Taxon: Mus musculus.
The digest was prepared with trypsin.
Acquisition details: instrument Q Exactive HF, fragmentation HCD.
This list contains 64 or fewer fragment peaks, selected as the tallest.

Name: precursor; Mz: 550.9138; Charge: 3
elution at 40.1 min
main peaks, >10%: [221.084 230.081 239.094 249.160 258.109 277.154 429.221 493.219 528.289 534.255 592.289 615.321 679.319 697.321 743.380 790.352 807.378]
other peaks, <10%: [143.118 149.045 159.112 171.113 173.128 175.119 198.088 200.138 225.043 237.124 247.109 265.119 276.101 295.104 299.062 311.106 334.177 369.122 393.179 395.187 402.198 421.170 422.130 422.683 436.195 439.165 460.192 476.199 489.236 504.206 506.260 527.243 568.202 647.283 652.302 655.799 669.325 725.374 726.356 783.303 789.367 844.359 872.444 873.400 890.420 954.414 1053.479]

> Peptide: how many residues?
It contains 14 residues.

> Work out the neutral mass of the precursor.
Result 1649.720 Da; calc: (m/z − 1.00728) × 3.

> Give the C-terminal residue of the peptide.
Residue: arginine (R).

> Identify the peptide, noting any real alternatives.
YLGAEYM(ox)QSVGNM(ox)R [0.99]

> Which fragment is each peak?
y1 (175.119) | y3 (436.195) | y4 (493.219) | y4²⁺ (247.109) | y5 (592.289) | y6 (679.319) | y7 (807.378) | y8 (954.414) | b2 (277.154) | b3 (334.177) | b5 (534.255) | b6 (697.321) | b7 (844.359) | y4-CH4SO (429.221) | y5-CH4SO (528.289) | y6-CH4SO (615.321) | y7-CH4SO (743.380) | y7-H2O (789.367) | y7-NH3 (790.352) | y7-H2O²⁺ (395.187) | y8-CH4SO (890.420) | y9-CH4SO (1053.479) | a2 (249.160) | a5 (506.260) | a6 (669.325) | internal LG-CO (143.118) | internal LG (171.113) | internal GAE (258.109) | internal M(ox)Q (276.101) | internal YM(ox) (311.106) | internal GAEY (421.170) | internal YM(ox)Q (439.165)

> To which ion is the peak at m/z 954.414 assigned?
It is y8 at m/z 954.414: the last 8 residues (MQSVGNMR), charge 1+.